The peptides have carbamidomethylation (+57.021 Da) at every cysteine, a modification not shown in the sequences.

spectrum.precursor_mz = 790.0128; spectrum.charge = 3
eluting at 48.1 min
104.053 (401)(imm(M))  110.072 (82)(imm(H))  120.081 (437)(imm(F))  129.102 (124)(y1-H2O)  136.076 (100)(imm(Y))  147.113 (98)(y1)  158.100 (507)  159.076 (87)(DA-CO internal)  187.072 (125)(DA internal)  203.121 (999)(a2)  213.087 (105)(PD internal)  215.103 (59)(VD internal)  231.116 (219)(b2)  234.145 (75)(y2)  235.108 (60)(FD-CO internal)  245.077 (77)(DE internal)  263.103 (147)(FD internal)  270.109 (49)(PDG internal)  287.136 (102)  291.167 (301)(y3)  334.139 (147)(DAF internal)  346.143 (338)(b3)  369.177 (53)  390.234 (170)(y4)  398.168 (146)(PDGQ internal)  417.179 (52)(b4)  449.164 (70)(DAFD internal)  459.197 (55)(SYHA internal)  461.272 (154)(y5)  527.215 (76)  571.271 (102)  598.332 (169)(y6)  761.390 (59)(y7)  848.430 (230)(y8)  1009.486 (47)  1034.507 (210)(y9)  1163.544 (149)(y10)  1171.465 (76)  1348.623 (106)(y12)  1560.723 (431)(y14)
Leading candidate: MVDAFDEPDGQEWSYHAVGSK, 0.99
Modifications: none | Mass error: +2.2 ppm | Backbone bonds with an ion: 15 of 20 | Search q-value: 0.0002 | From protein: Flagellar filament outer layer protein FlaA (TPE_2527, S6A958) | Order not shown by the fragments: M1-V2, F5-E7, P8-D9, G10-Q11

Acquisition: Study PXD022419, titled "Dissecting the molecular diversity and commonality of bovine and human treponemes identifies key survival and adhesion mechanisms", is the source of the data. The protease here was trypsin. The experiment used Q Exactive as its mass spectrometer.